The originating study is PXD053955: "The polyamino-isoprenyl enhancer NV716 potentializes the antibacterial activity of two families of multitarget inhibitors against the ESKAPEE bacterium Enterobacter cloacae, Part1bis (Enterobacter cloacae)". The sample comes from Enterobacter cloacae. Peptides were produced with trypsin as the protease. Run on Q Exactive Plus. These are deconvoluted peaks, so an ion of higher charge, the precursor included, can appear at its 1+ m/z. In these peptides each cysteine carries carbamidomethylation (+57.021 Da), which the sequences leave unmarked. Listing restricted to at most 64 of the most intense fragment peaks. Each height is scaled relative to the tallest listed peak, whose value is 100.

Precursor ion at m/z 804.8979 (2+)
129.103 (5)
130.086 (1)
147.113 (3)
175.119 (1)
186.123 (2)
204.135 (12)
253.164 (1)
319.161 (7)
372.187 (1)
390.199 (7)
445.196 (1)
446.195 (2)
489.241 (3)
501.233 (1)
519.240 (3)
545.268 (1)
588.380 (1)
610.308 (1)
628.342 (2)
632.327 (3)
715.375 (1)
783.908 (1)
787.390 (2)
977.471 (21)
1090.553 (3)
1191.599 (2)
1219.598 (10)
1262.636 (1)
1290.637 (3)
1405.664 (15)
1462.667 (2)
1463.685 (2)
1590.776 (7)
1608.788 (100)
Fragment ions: 129.103 y1-H2O | 130.086 y1-NH3 | 147.113 y1 | 186.123 y2-H2O | 204.135 y2 | 253.164 b2-NH3 | 319.161 y3 | 372.187 y4-H2O | 390.199 y4 | 489.241 b9(2+) | 501.233 y5-H2O | 519.240 y5 | 610.308 b11(2+) | 628.342 b6 | 632.327 y6 | 715.375 b7 | 977.471 b9 | 1090.553 b10 | 1191.599 a11 | 1219.598 b11 | 1262.636 a12 | 1290.637 b12 | 1405.664 b13 | 1608.788 p
Candidate sequences:
  LRGETASFDIEADGK [99%]
PTMs: none
Molecular formula: C68H109N19O26
Error: +1.3 ppm
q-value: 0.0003
Precursor neutral mass: 1607.781 Da
Order taken from the database: L1-A6, F8-D9